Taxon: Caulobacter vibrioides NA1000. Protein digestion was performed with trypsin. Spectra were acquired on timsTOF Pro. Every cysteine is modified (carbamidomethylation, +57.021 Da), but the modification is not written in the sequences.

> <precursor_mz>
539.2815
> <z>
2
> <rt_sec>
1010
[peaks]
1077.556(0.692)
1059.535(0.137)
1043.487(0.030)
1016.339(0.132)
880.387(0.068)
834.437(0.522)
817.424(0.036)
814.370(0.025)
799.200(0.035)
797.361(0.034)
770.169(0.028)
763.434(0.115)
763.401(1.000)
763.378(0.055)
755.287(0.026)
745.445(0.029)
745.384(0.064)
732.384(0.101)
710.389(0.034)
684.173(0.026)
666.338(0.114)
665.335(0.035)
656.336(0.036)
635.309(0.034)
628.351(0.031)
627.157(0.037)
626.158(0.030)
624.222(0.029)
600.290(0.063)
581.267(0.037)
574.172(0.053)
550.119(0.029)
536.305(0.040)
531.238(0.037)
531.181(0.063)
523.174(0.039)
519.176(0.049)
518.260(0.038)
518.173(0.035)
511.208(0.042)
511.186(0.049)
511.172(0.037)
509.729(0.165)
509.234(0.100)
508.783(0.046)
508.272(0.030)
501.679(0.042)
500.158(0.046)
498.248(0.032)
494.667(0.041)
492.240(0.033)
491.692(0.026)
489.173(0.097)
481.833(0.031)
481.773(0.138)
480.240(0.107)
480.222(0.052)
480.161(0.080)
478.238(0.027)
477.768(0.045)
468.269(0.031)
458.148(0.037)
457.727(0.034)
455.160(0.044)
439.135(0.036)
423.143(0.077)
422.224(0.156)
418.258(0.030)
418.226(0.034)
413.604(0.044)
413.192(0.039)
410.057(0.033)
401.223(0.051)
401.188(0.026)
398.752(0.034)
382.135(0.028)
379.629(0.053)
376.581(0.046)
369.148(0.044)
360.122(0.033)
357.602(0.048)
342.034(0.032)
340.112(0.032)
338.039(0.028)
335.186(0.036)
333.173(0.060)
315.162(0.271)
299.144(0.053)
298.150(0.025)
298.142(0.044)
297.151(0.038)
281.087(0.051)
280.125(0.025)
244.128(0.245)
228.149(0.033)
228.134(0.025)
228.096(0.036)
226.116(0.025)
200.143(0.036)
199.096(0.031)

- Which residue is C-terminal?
  Lysine, written K.

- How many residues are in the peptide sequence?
  10 residues in total.

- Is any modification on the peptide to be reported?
  No modifications to list.

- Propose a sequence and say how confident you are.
  DKAPMISSTK
Confidence: 0.99

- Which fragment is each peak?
  335.186 (y3) | 422.224 (y4) | 666.338 (y6) | 763.401 (y7) | 834.437 (y8) | 481.773 (y9++) | 244.128 (b2) | 315.162 (b3) | 656.336 (b6) | 745.384 (y7-H2O) | 817.424 (y8-NH3) | 226.116 (b2-H2O) | 297.151 (b3-H2O) | 298.142 (b3-NH3) | 1077.556 (parent)

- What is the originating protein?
  3-oxoacyl-[acyl-carrier-protein] synthase 1 (CCNA_03835, A0A0H3CCM3), residues 318 to 327.